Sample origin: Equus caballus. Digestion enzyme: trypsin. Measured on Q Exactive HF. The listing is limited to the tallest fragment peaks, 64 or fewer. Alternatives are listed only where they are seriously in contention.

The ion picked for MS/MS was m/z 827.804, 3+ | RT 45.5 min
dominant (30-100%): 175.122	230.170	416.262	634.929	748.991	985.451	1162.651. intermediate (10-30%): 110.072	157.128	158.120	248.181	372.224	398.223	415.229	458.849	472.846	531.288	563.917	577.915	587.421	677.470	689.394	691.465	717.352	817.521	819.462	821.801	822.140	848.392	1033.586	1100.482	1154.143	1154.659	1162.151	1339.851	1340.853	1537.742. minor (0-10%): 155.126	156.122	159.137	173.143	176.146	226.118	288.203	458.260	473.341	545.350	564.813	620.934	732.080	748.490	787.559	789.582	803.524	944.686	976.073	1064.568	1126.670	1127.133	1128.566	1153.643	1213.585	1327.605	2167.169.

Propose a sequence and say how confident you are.
[TMT6plex]-K[TMT6plex]K[TMT6plex]PLNIDHMGEDQLR
Confidence in the match: high

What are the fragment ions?
m/z 110.072: immonium H
m/z 230.170: intact tag
m/z 288.203: y2
m/z 416.262: y3
m/z 472.846: b2 2+
m/z 531.288: y4
m/z 577.915: b4 2+
m/z 717.352: y6
m/z 748.991: b7 2+
m/z 817.521: b8 2+
m/z 821.801: parent-H2O 3+
m/z 822.140: parent-NH3 3+
m/z 848.392: y7
m/z 944.686: b2
m/z 976.073: b11 2+
m/z 985.451: y8
m/z 1033.586: b12 2+
m/z 1100.482: y9
m/z 1327.605: y11
m/z 1537.742: y13

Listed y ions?
y2, y3, y4, y6, y7, y8, y9, y11 and y13.

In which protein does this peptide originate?
Troponin T, slow skeletal muscle (TNNT1, A0A5F5PEL3), residues 181 to 195.

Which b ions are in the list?
b2, b4, b7, b8, b11 and b12.

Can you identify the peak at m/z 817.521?
The signal at m/z 817.521 is annotated b8 2+: the first 8 residues (KKPLNIDH), charge 2+.